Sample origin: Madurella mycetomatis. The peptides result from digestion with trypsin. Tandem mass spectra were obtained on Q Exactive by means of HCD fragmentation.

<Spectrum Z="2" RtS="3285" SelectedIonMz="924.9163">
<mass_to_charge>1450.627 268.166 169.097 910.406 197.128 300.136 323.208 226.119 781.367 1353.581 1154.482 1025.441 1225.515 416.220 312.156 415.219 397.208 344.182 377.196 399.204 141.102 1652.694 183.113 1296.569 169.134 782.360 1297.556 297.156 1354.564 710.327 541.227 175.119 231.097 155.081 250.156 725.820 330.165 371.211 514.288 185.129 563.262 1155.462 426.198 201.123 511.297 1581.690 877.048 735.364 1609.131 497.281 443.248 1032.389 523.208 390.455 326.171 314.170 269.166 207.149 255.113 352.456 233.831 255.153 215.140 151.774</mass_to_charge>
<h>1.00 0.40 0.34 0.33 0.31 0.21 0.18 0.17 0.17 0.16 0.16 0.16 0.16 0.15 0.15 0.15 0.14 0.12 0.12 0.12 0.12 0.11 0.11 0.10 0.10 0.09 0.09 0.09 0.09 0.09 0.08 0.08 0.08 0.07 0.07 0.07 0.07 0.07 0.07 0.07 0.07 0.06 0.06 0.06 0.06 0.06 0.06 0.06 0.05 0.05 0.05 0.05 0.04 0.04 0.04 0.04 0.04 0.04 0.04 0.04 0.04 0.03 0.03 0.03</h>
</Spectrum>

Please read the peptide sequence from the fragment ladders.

The precursor at m/z 924.9163 with charge 2+ has a neutral mass of 1847.818 Da.

From a start of water plus a proton (19.018), the y ions read from the C-terminal end:
y1 175.119: +156.101 = R
y3 377.196: +202.077 = a gap that fits A + M, or D + S, or T + T (order open)
y? 563.262: +186.066 = a gap that fits W, or A + D, or E + G (order open)
y? 710.327: +147.065 = F
y? 781.367: +71.040 = A
y? 910.406: +129.039 = E
y? 1025.441: +115.035 = D
y? 1154.482: +129.041 = E
y? 1225.515: +71.033 = A
y? 1296.569: +71.054 = A
y? 1353.581: +57.012 = G
y? 1450.627: +97.046 = P
y? 1652.694: +202.067 = a gap that fits A + M, or D + S (order open)
Between the last y ion and the whole peptide (MH+): 196.13 = a gap that fits P + V (order open)

With a proton (1.007) as the starting point, the b ladder from the N-terminus reads:
b2 197.128: +196.121 = a gap that fits P + V (order open)
b3 268.166: +71.038 = A
b4 399.204: +131.038 = M

What the steps support is [196.121]AMPGAAEDEAF[186.066][202.077]R; they leave the rest open.

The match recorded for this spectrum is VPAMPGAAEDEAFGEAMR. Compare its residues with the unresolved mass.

The gap of 196.121 is VP, calculated 196.121.
The gap of 186.066 is GE, calculated 186.064.
The gap of 202.077 is AM, calculated 202.078.
Whole peptide: calculated 1847.818 Da, measured 1847.818.

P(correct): 99%
Interpreted peaks: 1450.63 y14; 268.17 b3; 169.10 int(PA); 910.41 y8; 197.13 b2; 300.14 int(PAM); 226.12 int(PGA); 781.37 y7; 1353.58 y13; 1154.48 y10; 1025.44 y9; 1225.52 y11; 377.20 y3; 399.20 b4; 141.10 int(PA-CO); 1652.69 y16; 1296.57 y12; 169.13 a2; 297.16 int(PGAA); 710.33 y6; 541.23 int(PGAAED); 175.12 y1; 155.08 int(PG); 250.16 b3-H2O; 725.82 y14++; 371.21 a4; 563.26 y5; 426.20 int(PGAAE); 1581.69 y15